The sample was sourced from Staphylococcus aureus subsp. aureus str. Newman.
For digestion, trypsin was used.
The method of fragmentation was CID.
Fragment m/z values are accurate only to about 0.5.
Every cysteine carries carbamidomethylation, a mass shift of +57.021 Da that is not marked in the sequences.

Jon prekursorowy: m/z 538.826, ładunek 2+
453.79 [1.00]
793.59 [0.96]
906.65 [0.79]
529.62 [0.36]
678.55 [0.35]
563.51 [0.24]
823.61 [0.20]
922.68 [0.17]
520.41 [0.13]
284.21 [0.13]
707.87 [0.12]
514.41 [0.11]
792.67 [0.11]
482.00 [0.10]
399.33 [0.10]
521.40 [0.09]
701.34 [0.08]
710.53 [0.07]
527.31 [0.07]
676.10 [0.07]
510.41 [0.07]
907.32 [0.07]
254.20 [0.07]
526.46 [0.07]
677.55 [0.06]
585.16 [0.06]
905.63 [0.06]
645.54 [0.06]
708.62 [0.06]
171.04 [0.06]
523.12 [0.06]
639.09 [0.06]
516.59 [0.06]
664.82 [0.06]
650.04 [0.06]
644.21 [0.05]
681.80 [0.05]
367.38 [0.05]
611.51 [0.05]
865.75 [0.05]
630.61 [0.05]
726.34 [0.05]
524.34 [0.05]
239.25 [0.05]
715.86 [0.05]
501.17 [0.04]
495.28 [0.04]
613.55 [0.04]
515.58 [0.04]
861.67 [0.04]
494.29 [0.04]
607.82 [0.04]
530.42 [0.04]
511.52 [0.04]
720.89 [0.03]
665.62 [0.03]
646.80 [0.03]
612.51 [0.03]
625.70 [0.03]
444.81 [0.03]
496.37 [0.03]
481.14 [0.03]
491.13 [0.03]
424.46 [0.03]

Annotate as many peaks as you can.
y3 +IVK[Label:13C(6)15N(2)] = 367.38; y5 +PV = 563.51; y6 +D = 678.55; y7 +D = 793.59; y8 +L = 906.65; y8(2+) = 453.79; b3 +GLL = 284.21; b4 +D = 399.33; b5 +D = 514.41; b6 +P = 611.51; b7 +V = 710.53; b8 +I = 823.61; b9 +V = 922.68; precursor-H2O(2+) = 529.62; b5 M+1 = 515.58

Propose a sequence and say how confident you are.
GLLDDPVIVK[Label:13C(6)15N(2)]
ID confidence: 0.99